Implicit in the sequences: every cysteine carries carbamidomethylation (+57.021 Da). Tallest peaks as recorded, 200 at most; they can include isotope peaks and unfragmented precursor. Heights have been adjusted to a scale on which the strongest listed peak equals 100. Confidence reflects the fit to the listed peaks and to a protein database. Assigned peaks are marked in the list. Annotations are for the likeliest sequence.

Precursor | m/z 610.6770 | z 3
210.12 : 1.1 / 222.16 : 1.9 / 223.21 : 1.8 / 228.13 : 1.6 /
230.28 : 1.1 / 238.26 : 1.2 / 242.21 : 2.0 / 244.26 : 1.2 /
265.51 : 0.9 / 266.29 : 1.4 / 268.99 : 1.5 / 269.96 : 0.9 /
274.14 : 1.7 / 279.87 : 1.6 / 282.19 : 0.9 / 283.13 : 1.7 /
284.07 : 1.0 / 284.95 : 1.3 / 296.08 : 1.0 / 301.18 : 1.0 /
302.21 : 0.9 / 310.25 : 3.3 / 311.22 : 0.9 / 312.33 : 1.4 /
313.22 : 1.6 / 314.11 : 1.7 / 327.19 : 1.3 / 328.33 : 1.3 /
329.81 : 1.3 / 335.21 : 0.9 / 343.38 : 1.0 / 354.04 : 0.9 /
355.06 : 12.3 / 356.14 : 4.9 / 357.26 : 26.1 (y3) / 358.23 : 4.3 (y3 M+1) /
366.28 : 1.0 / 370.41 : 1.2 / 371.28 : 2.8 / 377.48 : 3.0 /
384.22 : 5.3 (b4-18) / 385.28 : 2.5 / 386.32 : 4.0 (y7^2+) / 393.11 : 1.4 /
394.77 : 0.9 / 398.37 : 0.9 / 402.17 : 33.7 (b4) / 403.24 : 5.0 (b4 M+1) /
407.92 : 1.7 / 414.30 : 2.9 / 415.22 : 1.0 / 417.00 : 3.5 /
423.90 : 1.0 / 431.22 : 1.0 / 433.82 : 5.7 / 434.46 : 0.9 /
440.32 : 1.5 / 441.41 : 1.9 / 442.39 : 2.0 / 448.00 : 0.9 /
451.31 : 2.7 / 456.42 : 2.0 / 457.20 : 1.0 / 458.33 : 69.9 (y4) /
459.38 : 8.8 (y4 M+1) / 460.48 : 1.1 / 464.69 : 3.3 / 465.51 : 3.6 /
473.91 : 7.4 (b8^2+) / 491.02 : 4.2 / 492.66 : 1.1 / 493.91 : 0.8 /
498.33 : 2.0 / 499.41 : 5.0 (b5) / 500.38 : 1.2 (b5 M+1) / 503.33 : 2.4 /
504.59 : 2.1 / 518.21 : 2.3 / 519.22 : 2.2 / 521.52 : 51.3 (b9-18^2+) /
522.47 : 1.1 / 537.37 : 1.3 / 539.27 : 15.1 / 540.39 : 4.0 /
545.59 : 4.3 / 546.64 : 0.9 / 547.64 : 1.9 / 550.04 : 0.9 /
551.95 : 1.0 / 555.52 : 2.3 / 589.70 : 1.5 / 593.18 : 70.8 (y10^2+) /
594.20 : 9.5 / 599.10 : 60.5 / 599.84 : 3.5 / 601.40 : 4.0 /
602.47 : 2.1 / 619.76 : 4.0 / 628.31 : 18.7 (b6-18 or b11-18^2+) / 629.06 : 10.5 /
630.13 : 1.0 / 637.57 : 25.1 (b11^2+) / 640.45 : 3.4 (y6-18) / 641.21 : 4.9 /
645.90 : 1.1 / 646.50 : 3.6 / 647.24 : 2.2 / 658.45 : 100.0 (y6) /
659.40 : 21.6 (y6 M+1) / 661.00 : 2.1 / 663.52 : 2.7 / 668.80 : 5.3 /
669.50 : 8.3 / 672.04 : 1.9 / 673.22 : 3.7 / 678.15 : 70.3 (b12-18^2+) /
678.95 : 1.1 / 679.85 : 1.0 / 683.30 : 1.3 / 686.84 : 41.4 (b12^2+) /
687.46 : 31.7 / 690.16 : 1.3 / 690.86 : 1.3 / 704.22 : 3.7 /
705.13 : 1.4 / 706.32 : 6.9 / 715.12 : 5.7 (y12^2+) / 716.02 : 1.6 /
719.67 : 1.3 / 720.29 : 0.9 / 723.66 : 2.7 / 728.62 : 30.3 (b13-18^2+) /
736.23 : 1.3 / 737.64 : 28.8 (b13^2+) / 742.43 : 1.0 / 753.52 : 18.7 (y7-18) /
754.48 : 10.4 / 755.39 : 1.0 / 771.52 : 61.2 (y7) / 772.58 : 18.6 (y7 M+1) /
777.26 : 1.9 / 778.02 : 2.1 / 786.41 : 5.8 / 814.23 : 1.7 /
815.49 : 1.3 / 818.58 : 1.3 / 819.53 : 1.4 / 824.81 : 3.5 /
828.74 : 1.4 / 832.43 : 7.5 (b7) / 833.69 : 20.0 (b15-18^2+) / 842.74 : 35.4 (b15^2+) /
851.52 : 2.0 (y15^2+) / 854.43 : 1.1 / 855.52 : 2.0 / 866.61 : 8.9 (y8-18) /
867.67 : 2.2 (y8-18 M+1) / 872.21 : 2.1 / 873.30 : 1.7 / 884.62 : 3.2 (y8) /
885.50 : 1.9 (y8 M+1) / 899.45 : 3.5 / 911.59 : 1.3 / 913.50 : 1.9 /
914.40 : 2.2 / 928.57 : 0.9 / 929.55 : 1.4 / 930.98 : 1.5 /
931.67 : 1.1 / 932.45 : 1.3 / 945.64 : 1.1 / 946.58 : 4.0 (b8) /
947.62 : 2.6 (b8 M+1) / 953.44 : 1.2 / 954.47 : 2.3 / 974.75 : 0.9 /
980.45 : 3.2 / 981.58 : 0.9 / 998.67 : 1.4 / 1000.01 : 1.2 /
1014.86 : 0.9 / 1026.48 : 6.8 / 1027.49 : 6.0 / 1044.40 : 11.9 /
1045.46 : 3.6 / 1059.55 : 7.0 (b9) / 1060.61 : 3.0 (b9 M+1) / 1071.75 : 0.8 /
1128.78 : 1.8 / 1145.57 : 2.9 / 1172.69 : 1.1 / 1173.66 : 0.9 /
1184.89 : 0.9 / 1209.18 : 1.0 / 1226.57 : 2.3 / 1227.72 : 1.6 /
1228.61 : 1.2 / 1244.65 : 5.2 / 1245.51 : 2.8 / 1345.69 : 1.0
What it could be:
1) KDGTPFWNLLTVTPIK	99%
Modifications: none
Formula: C87H136N20O23
Theoretical neutral mass: 1829.0087 Da
Explained intensity: 64%
Neutral mass: 1829.009 Da

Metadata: The material is from Arabidopsis thaliana. Experimental condition: material: recombinant phototropin2 protein. The digest was prepared with trypsin. The instrument in this experiment was LTQ Orbitrap; ions were fragmented by CID. Fragments were measured at unit resolution, so match them within 0.5 m/z.